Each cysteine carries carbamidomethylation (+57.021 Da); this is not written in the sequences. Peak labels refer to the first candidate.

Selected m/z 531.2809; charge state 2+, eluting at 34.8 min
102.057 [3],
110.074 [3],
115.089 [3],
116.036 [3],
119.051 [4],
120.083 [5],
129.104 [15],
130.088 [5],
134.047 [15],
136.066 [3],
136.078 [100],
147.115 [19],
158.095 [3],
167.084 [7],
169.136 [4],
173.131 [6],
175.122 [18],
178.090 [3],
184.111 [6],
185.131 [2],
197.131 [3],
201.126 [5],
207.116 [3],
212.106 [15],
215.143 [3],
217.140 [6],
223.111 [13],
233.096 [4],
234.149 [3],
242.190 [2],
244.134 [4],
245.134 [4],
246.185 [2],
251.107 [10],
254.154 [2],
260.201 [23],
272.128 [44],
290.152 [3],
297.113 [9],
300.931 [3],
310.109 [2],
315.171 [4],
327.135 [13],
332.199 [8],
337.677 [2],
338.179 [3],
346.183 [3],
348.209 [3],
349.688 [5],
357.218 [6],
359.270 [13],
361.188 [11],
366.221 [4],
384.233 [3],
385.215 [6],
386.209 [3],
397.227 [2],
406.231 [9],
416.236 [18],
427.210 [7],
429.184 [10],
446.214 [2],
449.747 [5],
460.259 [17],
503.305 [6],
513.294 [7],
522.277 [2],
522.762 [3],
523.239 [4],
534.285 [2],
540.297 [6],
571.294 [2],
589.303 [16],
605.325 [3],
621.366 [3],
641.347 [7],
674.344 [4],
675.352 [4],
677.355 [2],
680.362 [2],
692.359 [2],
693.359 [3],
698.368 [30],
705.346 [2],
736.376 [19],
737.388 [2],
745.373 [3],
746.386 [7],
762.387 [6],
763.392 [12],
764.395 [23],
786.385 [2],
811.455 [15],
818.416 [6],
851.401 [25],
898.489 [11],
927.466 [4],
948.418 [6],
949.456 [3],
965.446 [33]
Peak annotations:
- y1 +R, 175.12
- y2 +D, 290.15
- y3 +H, 427.21
- y4 +L, 540.30
- y5 +T, 641.35
- y6 +G, 698.37
- y6++, 349.69
- y7 +L, 811.46
- y7++, 406.23
- y8 +S, 898.49
- y8++, 449.75
- b2 +YS, 251.11
- y1-NH3, 158.10
- y6-H2O, 680.36
- y7-H2O++, 397.23
- b2-H2O, 233.10
- b3-H2O, 346.18
- a2, 223.11
- prec-H2O++, 522.28
- prec-NH3++, 522.76
- immonium H, 110.07
- immonium Y, 136.08
Proposed peptide: YSLGTLHDR
Confidence in the match: near certain
Mods: none
Chemical formula: C46H72N14O15
Share of listed intensity explained: 31%
Bond coverage: 8 of 8
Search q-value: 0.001
Species: Brochothrix thermosphacta
Observed mass: 1060.547 Da

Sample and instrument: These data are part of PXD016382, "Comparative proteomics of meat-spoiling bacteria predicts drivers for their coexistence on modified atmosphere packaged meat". The sample: material: bacterial cells; medium: meat simulation medium; time: exponential growth phase. Digestion was done with trypsin. Fragmentation by HCD; spectra measured on Q Exactive HF-X.